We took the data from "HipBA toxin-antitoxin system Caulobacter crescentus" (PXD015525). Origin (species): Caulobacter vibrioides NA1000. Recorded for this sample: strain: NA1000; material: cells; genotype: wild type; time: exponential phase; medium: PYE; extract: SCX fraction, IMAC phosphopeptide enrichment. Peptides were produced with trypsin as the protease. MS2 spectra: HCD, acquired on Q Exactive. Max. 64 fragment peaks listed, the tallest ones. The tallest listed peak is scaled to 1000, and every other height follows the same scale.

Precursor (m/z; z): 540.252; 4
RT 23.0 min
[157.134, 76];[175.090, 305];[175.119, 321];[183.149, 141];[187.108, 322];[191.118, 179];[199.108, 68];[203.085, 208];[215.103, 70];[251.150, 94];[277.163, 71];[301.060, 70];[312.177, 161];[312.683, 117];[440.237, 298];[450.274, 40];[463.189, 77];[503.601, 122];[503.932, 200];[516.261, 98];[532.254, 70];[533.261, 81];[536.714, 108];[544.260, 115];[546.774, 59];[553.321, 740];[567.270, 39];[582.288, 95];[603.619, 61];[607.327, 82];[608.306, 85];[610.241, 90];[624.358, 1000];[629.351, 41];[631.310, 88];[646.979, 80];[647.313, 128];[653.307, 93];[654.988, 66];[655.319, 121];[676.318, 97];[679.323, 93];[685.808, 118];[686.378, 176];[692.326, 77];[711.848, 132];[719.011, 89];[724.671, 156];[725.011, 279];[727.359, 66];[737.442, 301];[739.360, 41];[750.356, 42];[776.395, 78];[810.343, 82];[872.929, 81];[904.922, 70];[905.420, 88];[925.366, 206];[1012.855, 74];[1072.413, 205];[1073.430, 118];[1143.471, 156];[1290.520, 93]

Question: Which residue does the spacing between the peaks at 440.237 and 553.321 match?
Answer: The spacing of 113.084 matches leucine or isoleucine (L/I), whose residue mass is 113.084.

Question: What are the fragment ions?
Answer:
175.12 → y1
312.18 → y2
440.24 → y3
553.32 → y4
277.16 → y4(2+)
624.36 → y5
312.68 → y5(2+)
737.44 → y6
904.92 → y14(2+)
603.62 → y14(3+)
676.32 → y16(3+)
203.09 → b2
607.33 → y5-NH3
872.93 → y14-CH4SO(2+)
175.09 → a2
532.25 → internal PRYD
810.34 → internal PRYDYD
905.42 → y14(2+)+i

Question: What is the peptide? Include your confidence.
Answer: {"MAFPRYDYDDM[+15.9949]IALQHR": 0.90, "M[+15.9949]AFPRYDYDDMIALQHR": 0.10}
The fragments leave the site open.

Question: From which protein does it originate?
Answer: Homoserine O-acetyltransferase (CCNA_03309, A0A0H3CCS8), residues 129 to 145.

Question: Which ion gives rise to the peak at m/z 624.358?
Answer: Identity of m/z 624.358: y5 - the last 5 residues (ALQHR), charge 1+.

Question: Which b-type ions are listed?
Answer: b2.

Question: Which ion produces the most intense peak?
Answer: m/z 624.358 is identified as y5, representing the last 5 residues (ALQHR), charge 1+.